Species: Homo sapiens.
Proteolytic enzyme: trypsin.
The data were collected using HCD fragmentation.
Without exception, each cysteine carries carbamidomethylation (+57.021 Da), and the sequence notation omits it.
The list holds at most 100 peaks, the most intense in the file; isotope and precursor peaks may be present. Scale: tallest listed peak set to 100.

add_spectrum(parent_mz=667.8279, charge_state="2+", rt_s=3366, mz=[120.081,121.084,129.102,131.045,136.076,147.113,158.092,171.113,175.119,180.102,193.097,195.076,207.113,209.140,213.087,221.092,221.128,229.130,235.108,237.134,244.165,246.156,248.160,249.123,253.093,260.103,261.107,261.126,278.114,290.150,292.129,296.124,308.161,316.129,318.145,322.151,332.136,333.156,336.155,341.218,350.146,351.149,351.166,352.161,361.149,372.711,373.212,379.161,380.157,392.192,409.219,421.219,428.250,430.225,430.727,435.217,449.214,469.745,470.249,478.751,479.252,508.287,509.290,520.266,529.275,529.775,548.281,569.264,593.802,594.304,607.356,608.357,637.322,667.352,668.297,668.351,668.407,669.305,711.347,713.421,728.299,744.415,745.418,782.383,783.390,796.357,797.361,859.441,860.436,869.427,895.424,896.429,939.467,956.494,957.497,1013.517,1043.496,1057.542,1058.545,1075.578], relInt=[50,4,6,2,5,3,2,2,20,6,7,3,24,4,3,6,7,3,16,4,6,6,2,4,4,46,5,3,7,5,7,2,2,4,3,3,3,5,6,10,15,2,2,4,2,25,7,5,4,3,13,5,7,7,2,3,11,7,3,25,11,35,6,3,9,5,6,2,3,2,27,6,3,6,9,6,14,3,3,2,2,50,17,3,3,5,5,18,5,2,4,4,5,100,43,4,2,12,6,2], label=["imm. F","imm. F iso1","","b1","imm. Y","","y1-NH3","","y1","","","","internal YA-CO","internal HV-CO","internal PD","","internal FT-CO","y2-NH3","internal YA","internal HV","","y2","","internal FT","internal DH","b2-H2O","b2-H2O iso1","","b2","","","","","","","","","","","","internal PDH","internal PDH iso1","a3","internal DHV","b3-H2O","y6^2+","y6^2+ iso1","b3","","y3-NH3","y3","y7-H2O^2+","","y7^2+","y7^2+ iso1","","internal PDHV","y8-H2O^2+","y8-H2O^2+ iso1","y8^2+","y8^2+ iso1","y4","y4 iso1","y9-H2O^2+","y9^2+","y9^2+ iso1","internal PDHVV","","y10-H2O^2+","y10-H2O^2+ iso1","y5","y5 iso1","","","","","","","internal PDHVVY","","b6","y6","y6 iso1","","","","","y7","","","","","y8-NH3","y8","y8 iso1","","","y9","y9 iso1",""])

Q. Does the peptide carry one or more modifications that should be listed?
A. Yes (carbamylation on the N-terminus).

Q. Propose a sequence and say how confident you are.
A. [+43.0058]-SFTPDHVVYAR - 99%

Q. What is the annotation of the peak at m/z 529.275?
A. Peak m/z 529.275 -> y9^2+: the last 9 residues (TPDHVVYAR), charge 2+.

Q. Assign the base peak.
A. You are looking at y8 at m/z 956.494, which corresponds to the last 8 residues (PDHVVYAR), charge 1+.